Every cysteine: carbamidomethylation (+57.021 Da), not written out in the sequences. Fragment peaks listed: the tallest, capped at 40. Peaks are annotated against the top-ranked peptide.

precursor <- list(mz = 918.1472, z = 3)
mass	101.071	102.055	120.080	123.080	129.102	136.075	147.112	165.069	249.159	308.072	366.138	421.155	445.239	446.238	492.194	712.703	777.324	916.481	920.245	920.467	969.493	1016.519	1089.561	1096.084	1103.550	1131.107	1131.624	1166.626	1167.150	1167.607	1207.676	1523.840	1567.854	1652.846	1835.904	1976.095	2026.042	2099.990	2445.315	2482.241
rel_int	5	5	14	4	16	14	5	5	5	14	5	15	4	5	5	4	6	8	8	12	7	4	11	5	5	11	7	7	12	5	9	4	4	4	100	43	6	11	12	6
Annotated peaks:
mz,ion
147.112,y1+
1523.840,y15+
1976.095,y19+
1131.107,y22++
1166.626,y23++
2445.315,y24+
308.072,b2+
421.155,b3+
492.194,b4+
777.324,b7+
129.102,y1-H2O+
101.071,Q immonium
102.055,E immonium
136.075,Y immonium
Peptide: M(+15.99)CLAADVPLIESGTAGYLGQVTTIKK, tentative
Measured neutral mass: 2751.420 Da

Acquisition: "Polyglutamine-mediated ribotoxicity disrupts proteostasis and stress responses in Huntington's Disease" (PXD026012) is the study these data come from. Species in the dataset: Homo sapiens and Mus musculus. The sample: method: HCD, Orbitrap MS/MS peak list (MaxQuant). Proteolysis: trypsin. Where isotope peaks gave a fragment's charge, it was converted to its singly charged m/z.